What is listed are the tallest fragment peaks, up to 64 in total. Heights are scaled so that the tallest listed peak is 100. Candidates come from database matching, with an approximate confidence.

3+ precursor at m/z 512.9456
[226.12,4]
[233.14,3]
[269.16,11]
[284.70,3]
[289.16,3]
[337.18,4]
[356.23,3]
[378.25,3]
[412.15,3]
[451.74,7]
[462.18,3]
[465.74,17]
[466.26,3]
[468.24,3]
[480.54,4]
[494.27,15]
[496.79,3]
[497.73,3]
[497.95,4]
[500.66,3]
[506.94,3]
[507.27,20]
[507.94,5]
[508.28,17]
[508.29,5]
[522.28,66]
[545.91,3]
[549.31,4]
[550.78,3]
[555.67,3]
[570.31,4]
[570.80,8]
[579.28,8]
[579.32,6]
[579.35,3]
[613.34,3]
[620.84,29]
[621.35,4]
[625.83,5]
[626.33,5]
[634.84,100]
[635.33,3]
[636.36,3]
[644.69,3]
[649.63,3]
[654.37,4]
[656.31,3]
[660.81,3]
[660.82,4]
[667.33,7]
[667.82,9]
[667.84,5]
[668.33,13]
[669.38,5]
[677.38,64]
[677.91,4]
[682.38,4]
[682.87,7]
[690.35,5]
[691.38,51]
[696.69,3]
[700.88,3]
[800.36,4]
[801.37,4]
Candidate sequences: {"RSASRDSGLLPQIH": "90%"}
Modifications: none
Elemental formula: C64H109N23O21
Mass error: -1.2 ppm
Explained intensity: 52%
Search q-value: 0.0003
From protein: CUB and zona pellucida-like domain-containing protein 1 (Cuzd1, P70412)
Residues: 544-557
Taxon: Mus musculus
Order taken from the database: R1-L9
Fragment ions: y2 269.16, y4 494.27, b9^2 465.74, b10^2 522.28, b11^2 570.80, b12^2 634.84, b13^2 691.38, b6-17 656.31, b8-17 800.36, b12-18^2 625.83, b12-17^2 626.33, b13-18^2 682.38, b13-17^2 682.87, precursor-18^3 506.94, precursor-17^3 507.27

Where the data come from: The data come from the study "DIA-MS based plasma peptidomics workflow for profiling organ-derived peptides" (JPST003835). The biological material was derived from Mus musculus. The sample: material: pancreas; extract: endogenous peptide extract. Which protease was used? None; the peptides were measured undigested. Run on timsTOF HT.